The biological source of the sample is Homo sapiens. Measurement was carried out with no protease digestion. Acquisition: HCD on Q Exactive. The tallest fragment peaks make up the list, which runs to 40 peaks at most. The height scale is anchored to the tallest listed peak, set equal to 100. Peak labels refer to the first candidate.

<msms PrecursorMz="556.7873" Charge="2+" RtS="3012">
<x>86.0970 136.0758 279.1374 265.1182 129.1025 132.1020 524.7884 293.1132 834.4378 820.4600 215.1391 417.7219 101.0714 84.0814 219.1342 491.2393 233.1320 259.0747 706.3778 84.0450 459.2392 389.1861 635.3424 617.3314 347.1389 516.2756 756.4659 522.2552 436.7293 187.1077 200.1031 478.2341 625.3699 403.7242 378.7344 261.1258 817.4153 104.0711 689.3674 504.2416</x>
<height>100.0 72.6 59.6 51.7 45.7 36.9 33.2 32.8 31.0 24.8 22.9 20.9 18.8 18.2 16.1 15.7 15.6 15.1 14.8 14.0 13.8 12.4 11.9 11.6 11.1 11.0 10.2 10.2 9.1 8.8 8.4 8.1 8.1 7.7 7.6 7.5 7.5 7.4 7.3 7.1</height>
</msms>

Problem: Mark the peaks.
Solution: 86.0970 -> L/I immonium, 136.0758 -> Y immonium, 279.1374 -> y2, 265.1182 -> a2, 132.1020 -> y1, 524.7884 -> precursor-CH4SO²⁺, 293.1132 -> b2, 834.4378 -> b7, 820.4600 -> y7, 215.1391 -> y2-CH4SO, 417.7219 -> b7²⁺, 101.0714 -> Q immonium, 84.0814 -> K-NH3 immonium, 491.2393 -> b8²⁺, 706.3778 -> b6, 84.0450 -> E-H2O immonium, 389.1861 -> y3-H2O, 635.3424 -> b5, 617.3314 -> b5-H2O, 347.1389 -> AQM(ox) internal, 756.4659 -> y7-CH4SO, 522.2552 -> b4, 200.1031 -> AQ internal, 478.2341 -> y4, 261.1258 -> y2-H2O, 817.4153 -> b7-NH3, 504.2416 -> b4-H2O

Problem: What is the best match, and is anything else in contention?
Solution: {"YEKTIAQM(ox)I": "99%"}